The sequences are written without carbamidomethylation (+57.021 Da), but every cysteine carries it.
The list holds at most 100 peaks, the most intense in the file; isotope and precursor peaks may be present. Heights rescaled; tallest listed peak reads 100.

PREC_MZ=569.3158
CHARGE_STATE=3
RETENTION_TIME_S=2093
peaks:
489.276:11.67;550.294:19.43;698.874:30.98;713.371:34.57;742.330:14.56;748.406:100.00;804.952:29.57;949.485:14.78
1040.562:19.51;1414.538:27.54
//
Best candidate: PIVNELAQKYAGQFK
Reliability: 90%
Monoisotopic mass: 1704.9199 Da
Precursor error: +3.3 ppm
Backbone bonds with an ion: 5 of 14
Observed mass: 1704.926 Da
Specificity: one end was not made by the enzyme
Annotation:
713.371 → y6
1040.562 → y9
698.874 → y12^2
748.406 → y13^2
804.952 → y14^2

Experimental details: Sample origin: Arabidopsis thaliana. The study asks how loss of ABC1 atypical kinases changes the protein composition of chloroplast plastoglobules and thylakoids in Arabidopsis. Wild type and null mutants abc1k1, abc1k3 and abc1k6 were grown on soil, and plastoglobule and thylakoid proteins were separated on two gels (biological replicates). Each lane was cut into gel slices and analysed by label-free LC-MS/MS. Experimental condition: strain: Col-0; time: 2.5 weeks growth; medium: soil, 16 hour photoperiod. Proteins were digested with trypsin. Mass spectrometer used: Q Exactive.